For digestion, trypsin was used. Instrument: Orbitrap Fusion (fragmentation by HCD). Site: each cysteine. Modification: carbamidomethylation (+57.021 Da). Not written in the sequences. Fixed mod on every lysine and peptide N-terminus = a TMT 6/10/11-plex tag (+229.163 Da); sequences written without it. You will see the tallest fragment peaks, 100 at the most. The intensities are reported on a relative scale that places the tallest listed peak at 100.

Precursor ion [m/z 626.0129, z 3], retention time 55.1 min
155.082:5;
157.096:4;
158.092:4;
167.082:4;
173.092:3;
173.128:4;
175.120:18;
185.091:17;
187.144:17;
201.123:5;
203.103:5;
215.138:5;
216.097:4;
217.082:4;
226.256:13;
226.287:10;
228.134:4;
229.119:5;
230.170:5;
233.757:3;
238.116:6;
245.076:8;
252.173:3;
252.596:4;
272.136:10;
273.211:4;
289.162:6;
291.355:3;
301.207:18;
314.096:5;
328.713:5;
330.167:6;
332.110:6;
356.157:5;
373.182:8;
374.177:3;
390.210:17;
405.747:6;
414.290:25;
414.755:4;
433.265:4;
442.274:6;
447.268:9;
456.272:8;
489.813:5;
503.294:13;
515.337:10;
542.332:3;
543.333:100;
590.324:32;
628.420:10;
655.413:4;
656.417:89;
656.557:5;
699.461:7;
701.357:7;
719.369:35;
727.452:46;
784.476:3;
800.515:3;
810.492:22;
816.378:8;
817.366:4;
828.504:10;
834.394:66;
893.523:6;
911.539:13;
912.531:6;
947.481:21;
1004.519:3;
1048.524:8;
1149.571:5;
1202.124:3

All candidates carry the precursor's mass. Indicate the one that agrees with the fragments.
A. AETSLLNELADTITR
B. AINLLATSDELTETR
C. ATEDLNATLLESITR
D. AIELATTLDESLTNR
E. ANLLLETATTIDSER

AIELATTLDESLTNR, option D.

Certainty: very high, 99%
Fragment ions: 155.082: int AT-H2O, 158.092: y1-NH3, 173.092: int AT, 173.128: int SL-CO, 175.120: y1, 185.091: int TT-H2O, 187.144: int TL-CO, 201.123: int SL, 203.103: int TT, 215.138: int TL, 216.097: int TN, 217.082: int ES, 229.119: int LD, 230.170: tag ion, 245.076: int DE, 272.136: y2-NH3, 273.211: a1, 289.162: y2, 301.207: b1, 314.096: int DES-H2O, 330.167: int TLD, 332.110: int DES, 373.182: y3-NH3, 390.210: y3, 414.290: b2, 503.294: y4, 515.337: a3, 543.333: b3, 590.324: y5, 628.420: a4, 656.417: b4, 699.461: a5, 701.357: y6-H2O, 719.369: y6, 727.452: b5, 810.492: b6-H2O, 816.378: y7-H2O, 817.366: y7-NH3, 828.504: b6, 834.394: y7, 911.539: b7-H2O, 947.481: y8, 1048.524: y9, 1149.571: y10